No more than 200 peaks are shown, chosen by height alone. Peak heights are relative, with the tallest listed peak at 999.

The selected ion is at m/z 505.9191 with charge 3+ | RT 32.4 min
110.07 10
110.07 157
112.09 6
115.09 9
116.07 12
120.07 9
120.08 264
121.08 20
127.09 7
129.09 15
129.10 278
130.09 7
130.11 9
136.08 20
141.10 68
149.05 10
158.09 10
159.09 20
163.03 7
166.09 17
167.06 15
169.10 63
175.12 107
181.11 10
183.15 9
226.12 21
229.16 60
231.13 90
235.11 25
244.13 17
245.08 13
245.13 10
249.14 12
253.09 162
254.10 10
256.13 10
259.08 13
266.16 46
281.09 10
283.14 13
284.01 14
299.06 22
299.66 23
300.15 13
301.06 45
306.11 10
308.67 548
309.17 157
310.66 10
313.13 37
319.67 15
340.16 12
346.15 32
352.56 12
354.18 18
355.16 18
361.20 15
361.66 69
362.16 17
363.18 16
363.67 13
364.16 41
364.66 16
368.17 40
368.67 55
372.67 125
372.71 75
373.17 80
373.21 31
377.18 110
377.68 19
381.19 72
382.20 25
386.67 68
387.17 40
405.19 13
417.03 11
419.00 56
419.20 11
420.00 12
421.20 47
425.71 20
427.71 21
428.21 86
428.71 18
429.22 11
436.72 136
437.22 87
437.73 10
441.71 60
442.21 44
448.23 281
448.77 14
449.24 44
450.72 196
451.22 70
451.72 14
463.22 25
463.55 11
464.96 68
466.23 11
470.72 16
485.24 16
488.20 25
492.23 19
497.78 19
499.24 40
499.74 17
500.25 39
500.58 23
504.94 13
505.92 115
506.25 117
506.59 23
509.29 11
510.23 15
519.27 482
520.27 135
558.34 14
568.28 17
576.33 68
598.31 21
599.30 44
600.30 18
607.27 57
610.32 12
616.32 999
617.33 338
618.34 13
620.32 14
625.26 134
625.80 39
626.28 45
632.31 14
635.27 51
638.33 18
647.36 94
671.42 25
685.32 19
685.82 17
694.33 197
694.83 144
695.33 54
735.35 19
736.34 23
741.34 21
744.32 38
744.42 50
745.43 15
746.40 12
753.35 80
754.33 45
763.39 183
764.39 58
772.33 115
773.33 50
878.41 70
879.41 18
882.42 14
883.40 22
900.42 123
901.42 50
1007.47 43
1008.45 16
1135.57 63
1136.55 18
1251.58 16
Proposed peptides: {"KHDKEDFPASWR": 0.99}
Modified residues: none; Elemental formula: C68H98N20O20; Theoretical neutral mass: 1514.7266 Da; Explained intensity: 69%; Bond coverage: 11 of 11; Taxon: Homo sapiens; Order not shown by the fragments: none
Peak labels: 110.07 = H immonium, 112.09 = R-NH3 immonium, 120.08 = F immonium, 121.08 = F immonium M+1, 141.10 = int. PA-CO, 158.09 = y1-NH3, 159.09 = W immonium, 169.10 = int. PA, 175.12 = y1, 244.13 = int. DK, 245.08 = int. ED, 245.13 = int. FP, 249.14 = b2-NH3, 253.09 = int. HD, 254.10 = int. HD M+1, 256.13 = int. PAS, 266.16 = b2, 299.66 = y5-H2O(2+), 300.15 = y5-NH3(2+), 308.67 = y5(2+), 309.17 = y5(2+) M+1, 310.66 = b5-H2O(2+), 319.67 = b5(2+), 355.16 = int. DKE-H2O, 361.20 = y2, 363.18 = b3-H2O, 364.16 = b3-NH3, 368.17 = b6-H2O(2+), 368.67 = b6-NH3(2+), 373.17 = int. DKE, 377.18 = b6(2+), 377.68 = b6(2+) M+1, 381.19 = b3, 382.20 = y6(2+), 441.71 = b7-H2O(2+), 442.21 = int. PASW, 448.23 = y3, 449.24 = y3 M+1, 450.72 = b7(2+), 451.22 = b7(2+) M+1, 451.72 = b7(2+) M+2, 463.22 = y11(3+), 488.20 = int. DKED, 499.24 = b8(2+), 499.74 = b8(2+) M+1, 505.92 = prec(3+), 506.25 = prec(3+) M+1, 506.59 = prec(3+) M+2, 509.29 = b4, 510.23 = int. HDKE, 519.27 = y4, 520.27 = y4 M+1, 568.28 = y9(2+), 598.31 = y5-H2O, 599.30 = y5-NH3, 600.30 = y5-NH3 M+1, 616.32 = y5, 617.33 = y5 M+1, 620.32 = b5-H2O, 625.80 = y10(2+), 638.33 = b5, 685.32 = y11-H2O(2+), 685.82 = y11-H2O(2+) M+1, 694.33 = y11(2+), 694.83 = y11(2+) M+1, 695.33 = y11(2+) M+2, 735.35 = b6-H2O, 736.34 = b6-NH3, 753.35 = b6, 763.39 = y6, 764.39 = y6 M+1, 878.41 = y7, 879.41 = y7 M+1, 882.42 = b7-H2O, 883.40 = b7-NH3, 900.42 = b7, 901.42 = b7 M+1, 1007.47 = y8, 1135.57 = y9

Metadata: The sample is from Homo sapiens. How were the ions fragmented? By HCD.